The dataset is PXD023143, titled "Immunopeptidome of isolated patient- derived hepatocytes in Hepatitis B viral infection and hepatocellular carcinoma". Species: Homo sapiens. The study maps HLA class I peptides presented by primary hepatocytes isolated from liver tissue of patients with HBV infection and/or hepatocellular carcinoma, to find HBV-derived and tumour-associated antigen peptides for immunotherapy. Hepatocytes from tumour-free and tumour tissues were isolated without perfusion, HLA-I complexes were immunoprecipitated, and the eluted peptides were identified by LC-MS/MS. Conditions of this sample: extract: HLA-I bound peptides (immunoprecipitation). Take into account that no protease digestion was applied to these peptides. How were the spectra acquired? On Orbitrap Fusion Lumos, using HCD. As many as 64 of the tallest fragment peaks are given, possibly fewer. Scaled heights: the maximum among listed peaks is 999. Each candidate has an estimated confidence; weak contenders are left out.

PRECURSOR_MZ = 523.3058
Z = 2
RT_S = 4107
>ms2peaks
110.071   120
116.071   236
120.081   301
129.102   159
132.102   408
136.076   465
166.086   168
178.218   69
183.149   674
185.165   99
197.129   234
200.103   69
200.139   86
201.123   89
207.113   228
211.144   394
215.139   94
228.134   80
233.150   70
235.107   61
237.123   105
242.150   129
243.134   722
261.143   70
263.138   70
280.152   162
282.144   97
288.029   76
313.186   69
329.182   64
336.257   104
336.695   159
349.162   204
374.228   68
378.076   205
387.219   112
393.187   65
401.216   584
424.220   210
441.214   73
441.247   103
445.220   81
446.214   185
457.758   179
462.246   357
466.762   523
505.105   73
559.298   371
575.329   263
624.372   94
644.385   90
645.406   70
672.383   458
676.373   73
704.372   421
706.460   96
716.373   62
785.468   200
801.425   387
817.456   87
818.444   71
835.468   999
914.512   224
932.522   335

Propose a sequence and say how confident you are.
1. LPPNHILEI	high, 99%

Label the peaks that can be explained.
835.468	y(7)
243.134	y(2)-H2O
183.149	a(2)
466.762	y(8)(2+)
672.383	b(6)
704.372	internal-PNHILE
132.102	y(1)
211.144	b(2)
559.298	b(5)
462.246	internal-PNHI
932.522	y(8)
575.329	internal-PNHIL
914.512	b(8)
349.162	internal-PNH
785.468	b(7)
446.214	internal-PPNH
457.758	b(8)(2+)
280.152	b(5)(2+)
336.695	b(6)(2+)
110.071	imm H
624.372	y(5)
644.385	a(6)
817.456	y(7)-H2O
818.444	y(7)-NH3
261.143	y(2)
374.228	y(3)

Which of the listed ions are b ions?
b2, b5, b6, b7 and b8.

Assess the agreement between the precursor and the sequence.
Using the theoretical m/z of 523.3057, one obtains an error of +0.3 ppm.

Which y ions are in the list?
y1, y2, y3, y5, y7 and y8.

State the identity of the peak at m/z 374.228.
m/z: 374.228 | Ion: y(3) | Description: the last 3 residues (LEI), charge 1+